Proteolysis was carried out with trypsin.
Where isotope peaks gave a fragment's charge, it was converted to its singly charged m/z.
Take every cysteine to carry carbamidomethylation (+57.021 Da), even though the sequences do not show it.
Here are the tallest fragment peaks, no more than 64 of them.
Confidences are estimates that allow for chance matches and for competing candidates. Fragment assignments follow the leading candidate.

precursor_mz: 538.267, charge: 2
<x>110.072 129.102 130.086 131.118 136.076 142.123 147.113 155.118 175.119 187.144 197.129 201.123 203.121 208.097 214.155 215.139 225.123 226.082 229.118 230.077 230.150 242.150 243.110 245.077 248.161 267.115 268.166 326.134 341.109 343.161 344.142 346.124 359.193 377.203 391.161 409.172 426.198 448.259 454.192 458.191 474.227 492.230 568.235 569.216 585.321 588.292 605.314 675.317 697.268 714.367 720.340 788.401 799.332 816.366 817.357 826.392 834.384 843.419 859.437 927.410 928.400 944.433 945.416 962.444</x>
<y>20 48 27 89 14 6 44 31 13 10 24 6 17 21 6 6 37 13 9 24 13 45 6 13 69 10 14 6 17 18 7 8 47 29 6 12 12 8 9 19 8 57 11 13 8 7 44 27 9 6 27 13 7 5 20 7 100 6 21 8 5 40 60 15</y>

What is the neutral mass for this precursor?
1074.519 Da, from (m/z − 1.00728) × 2.

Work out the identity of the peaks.
147.11 y_1, 248.16 y_2, 377.20 y_3, 492.23 y_4, 605.31 y_5, 720.34 y_6, 834.38 y_7, 962.44 y_8, 242.15 b_2, 129.10 y_1-H2O, 130.09 y_1-NH3, 230.15 y_2-H2O, 359.19 y_3-H2O, 588.29 y_5-NH3, 816.37 y_7-H2O, 817.36 y_7-NH3, 944.43 y_8-H2O, 945.42 y_8-NH3, 225.12 b_2-NH3, 454.19 b_4-NH3, 214.16 a_2, 201.12 int DL-CO, 229.12 int DL, 230.08 int ND, 243.11 int QN, 245.08 int DE, 343.16 int NDL, 344.14 int DLD, 346.12 int DET, 458.19 int NDLD

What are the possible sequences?
IQNDLDETK, confident, 99%

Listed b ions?
b2.